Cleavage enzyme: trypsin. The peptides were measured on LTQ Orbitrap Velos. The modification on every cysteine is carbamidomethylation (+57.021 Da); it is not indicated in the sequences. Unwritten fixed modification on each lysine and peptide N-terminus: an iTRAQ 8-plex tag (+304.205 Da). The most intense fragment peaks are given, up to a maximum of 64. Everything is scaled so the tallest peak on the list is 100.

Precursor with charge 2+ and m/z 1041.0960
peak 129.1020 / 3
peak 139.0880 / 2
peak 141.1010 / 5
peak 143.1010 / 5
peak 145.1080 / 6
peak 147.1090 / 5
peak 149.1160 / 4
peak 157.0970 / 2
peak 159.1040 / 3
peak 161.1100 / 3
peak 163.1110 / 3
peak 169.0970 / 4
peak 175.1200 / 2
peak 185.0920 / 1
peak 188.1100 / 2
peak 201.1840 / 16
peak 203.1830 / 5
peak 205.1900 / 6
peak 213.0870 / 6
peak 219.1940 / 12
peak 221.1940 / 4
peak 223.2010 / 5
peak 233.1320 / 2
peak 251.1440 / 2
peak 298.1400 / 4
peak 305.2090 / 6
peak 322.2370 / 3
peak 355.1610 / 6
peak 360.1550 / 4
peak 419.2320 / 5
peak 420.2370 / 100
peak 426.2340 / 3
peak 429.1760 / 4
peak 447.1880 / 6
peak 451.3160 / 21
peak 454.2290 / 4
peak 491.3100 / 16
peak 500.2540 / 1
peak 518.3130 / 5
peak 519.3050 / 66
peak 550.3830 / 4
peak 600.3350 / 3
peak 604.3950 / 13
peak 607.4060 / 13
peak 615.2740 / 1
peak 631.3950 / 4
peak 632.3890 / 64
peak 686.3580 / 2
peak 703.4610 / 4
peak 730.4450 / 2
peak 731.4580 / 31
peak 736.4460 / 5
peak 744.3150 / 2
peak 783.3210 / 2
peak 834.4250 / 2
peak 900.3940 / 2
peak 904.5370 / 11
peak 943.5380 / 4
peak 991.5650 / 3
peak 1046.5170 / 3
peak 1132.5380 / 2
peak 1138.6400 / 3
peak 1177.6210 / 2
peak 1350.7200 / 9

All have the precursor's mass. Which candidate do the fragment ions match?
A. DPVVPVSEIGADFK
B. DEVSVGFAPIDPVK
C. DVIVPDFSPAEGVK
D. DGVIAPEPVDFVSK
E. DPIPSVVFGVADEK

C (DVIVPDFSPAEGVK).

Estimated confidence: very high
Assigned peaks: y1 +K 451.3160, y2 +V 550.3830, y3 +G 607.4060, y4 +E 736.4460, y6 +PA 904.5370, y7 +S 991.5650, y8 +F 1138.6400, y10 +PD 1350.7200, b1 +D 420.2370, b2 +V 519.3050, b3 +I 632.3890, b4 +V 731.4580, b6 +PD 943.5380, a2 491.3100, a3 604.3950, a4 703.4610, internal-GV-28 129.1020, internal-PA-28 141.1010, internal-GV 157.0970, internal-PA 169.0970, internal-SP 185.0920, internal-PD 213.0870, internal-PAE 298.1400, internal-PAEG 355.1610, internal-PDF 360.1550, internal-PDFS 447.1880, internal-PAEGV 454.2290, internal-PDFSPA 615.2740, intact tag 305.2090